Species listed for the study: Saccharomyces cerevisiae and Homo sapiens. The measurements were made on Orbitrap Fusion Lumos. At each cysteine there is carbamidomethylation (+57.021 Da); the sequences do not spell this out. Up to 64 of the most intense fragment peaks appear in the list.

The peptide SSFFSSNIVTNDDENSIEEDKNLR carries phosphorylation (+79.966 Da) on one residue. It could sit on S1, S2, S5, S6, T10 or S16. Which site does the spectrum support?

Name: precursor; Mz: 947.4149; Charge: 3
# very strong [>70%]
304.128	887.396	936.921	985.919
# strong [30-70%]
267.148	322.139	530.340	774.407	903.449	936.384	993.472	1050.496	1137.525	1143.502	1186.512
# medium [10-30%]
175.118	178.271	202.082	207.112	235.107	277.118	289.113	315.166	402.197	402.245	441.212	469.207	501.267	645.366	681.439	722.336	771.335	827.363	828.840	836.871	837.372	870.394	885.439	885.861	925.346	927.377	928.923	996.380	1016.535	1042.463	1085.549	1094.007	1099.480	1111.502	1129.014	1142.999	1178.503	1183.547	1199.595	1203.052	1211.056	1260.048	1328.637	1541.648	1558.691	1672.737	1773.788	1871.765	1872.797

The observation of y13²⁺ at 828.840, y14²⁺ at 885.861 and y12 at 1541.648 is consistent with S16 and inconsistent with T10. A modification at S16 accounts for y15²⁺ at 936.384, y16²⁺ at 985.919 and y18²⁺ at 1099.480, whereas one at S6 does not. Putting the modification on S16 matches y15²⁺ at 936.384, y16²⁺ at 985.919 and y18²⁺ at 1099.480; putting it on S5 does not. It sits on S16: SSFFSSNIVTNDDENS(+79.97)IEEDKNLR.

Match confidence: almost certain, 99%
Assigned peaks: {"175.118": "y1", "202.082": "int. SN", "207.112": "int. SF-CO", "235.107": "int. SF", "289.113": "int. SSN", "304.128": "b3-H2O", "315.166": "int. SNI", "322.139": "b3", "402.197": "int. SSNI", "402.245": "y3", "441.212": "a4", "469.207": "b4", "530.340": "y4", "645.366": "y5", "722.336": "y12-H3PO4²⁺", "774.407": "y6", "828.840": "y13²⁺", "836.871": "y14-H3PO4²⁺", "837.372": "y14-H3PO4²⁺ M+1", "870.394": "b8", "885.439": "y7-H2O", "885.861": "y14²⁺", "887.396": "y15-H3PO4²⁺", "903.449": "y7", "927.377": "y15-H2O²⁺", "936.384": "y15²⁺", "936.921": "y16-H3PO4²⁺", "985.919": "y16²⁺", "993.472": "y17-H3PO4²⁺", "1016.535": "y8", "1042.463": "y17²⁺", "1050.496": "y18-H3PO4²⁺", "1085.549": "y9-H3PO4", "1094.007": "y19-H3PO4²⁺", "1099.480": "y18²⁺", "1137.525": "y20-H3PO4²⁺", "1142.999": "y19²⁺", "1143.502": "y19²⁺ M+1", "1186.512": "y20²⁺", "1199.595": "y10-H3PO4", "1211.056": "y21-H3PO4²⁺", "1260.048": "y21²⁺", "1328.637": "y11-H3PO4", "1541.648": "y12", "1558.691": "y13-H3PO4", "1672.737": "y14-H3PO4", "1773.788": "y15-H3PO4", "1871.765": "y15", "1872.797": "y15 M+1"}